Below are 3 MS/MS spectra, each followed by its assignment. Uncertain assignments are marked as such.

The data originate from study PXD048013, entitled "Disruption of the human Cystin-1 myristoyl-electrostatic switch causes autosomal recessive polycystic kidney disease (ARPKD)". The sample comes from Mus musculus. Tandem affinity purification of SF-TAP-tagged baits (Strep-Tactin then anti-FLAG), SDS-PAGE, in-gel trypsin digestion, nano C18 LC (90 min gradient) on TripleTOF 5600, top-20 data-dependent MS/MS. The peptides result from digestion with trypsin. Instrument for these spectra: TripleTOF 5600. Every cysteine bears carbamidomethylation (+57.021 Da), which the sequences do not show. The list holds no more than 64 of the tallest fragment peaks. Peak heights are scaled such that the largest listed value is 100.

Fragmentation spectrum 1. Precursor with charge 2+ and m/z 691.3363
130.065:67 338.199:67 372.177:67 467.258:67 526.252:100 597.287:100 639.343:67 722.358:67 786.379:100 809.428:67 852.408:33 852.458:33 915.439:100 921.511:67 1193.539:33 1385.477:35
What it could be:
* (-17.03)-QLLEEM(+15.99)LTSYR (0.90)
Calculated monoisotopic mass: 1380.6595 Da
Matched intensity: 47%
Cleavages seen: 4 of 10
Assignments: 372.177 -> internal LEE | 467.258 -> b4 | 526.252 -> y4 | 639.343 -> y5 | 786.379 -> y6 | 915.439 -> y7

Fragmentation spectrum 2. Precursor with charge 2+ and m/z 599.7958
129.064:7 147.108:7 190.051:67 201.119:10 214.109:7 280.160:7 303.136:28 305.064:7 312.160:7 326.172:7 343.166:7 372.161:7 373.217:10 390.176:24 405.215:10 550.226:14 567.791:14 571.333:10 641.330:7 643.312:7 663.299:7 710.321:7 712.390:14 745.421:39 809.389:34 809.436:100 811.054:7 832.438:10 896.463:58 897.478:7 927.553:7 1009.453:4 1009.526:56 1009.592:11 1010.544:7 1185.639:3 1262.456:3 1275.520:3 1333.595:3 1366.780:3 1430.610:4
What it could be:
* (+42.01)-M(+15.99)LSPAM(+15.99)SFLK (0.85)
Calculated monoisotopic mass: 1197.5774 Da
Matched intensity: 64%
Cleavages seen: 4 of 9
Assignments: 190.051 -> b1 | 303.136 -> b2 | 312.160 -> y5-H2O 2+ | 326.172 -> b3-CH4SO | 372.161 -> b3-H2O | 373.217 -> y7-CH4SO 2+ | 390.176 -> b3 | 405.215 -> y7 2+ | 641.330 -> y5 | 745.421 -> y7-CH4SO | 809.436 -> y7 | 896.463 -> y8 | 1009.526 -> y9

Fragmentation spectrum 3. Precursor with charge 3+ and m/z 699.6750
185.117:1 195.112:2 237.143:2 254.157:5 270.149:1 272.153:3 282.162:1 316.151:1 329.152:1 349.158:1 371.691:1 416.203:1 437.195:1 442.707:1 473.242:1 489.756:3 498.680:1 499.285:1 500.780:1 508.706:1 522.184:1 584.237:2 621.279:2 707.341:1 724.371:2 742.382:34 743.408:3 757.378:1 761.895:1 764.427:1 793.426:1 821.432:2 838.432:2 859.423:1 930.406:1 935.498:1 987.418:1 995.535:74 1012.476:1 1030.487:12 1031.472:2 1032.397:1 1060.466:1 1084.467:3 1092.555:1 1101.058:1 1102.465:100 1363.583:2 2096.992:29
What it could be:
* TAAGQEESGRDPRPATPSGGR (0.60)
Assignments: 254.157 -> internal PR | 329.152 -> internal GRD | 371.691 -> y8 2+ | 473.242 -> y5 | 489.756 -> y10-NH3 2+ | 724.371 -> y8-H2O | 742.382 -> y8 | 995.535 -> y10 | 1084.467 -> b11-H2O | 1092.555 -> y11-H2O | 1102.465 -> b11 | 2096.992 -> parent